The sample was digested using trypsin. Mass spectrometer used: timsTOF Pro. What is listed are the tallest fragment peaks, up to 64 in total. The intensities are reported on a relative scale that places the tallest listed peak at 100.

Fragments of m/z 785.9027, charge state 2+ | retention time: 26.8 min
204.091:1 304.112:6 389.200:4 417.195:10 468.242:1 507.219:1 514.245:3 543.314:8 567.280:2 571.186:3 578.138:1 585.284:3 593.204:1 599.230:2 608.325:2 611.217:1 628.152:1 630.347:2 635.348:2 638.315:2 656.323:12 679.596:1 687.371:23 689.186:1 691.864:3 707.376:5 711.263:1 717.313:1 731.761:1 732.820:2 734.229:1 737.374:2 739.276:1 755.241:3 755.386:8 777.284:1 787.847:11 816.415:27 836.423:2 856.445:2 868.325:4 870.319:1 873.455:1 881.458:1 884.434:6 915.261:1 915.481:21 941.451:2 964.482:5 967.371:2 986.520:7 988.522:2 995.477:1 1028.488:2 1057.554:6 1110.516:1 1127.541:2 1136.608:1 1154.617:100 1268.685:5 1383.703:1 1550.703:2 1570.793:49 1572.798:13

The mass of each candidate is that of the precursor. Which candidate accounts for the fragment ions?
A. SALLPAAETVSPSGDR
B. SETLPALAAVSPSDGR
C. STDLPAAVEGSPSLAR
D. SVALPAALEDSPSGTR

Answer: C (STDLPAAVEGSPSLAR). b and y ions with a match: 0 for A, 0 for B, 17 for C and 0 for D.

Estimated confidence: 99%
Peaks accounted for:
543.314 y5
630.347 y6
687.371 y7
816.415 y8
915.481 y9
986.520 y10
1057.554 y11
1154.617 y12
691.864 y14^2
304.112 b3
417.195 b4
514.245 b5
585.284 b6
656.323 b7
755.386 b8
884.434 b9
941.451 b10
1028.488 b11
1136.608 y12-H2O
567.280 b6-H2O
638.315 b7-H2O
737.374 b8-H2O
389.200 a4
1570.793 precursor
468.242 internal-PAAVE